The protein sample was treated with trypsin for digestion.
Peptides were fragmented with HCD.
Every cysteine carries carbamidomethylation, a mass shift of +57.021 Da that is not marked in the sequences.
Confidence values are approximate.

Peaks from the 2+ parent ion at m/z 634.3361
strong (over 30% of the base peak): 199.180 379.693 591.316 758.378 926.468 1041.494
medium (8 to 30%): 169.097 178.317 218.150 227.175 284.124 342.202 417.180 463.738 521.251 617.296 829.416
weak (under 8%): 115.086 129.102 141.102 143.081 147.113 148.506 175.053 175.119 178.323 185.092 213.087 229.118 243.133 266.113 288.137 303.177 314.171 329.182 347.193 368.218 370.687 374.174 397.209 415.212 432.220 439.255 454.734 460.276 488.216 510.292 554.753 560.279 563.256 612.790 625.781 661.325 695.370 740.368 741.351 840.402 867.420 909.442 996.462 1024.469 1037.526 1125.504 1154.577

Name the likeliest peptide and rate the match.
LLDPAPTQEQR
Probability: 0.99
Close rivals: -

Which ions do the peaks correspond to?
y8 926.468, y6 758.378, y6++ 379.693, y9 1041.494, a2 199.180, y8++ 463.738, b3 342.202, b2 227.175, y7 829.416, int. PA 169.097, int. DPA 284.124, y9++ 521.251, int. DP 213.087, int. PA-CO 141.102, y5 661.325, y2 303.177, y7++ 415.212, b5 510.292, y4 560.279, int. DP-CO 185.092, y3 432.220, y6-NH3 741.351, int. LD 229.118, y10 1154.577, y9-NH3 1024.469, int. LDPA 397.209, b4 439.255, y8-NH3 909.442, y8-H2O++ 454.734, y6-H2O 740.368, y1 175.119, y6-H2O++ 370.687

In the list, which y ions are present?
y1, y2, y3, y4, y5, y6, y7, y8, y9 and y10.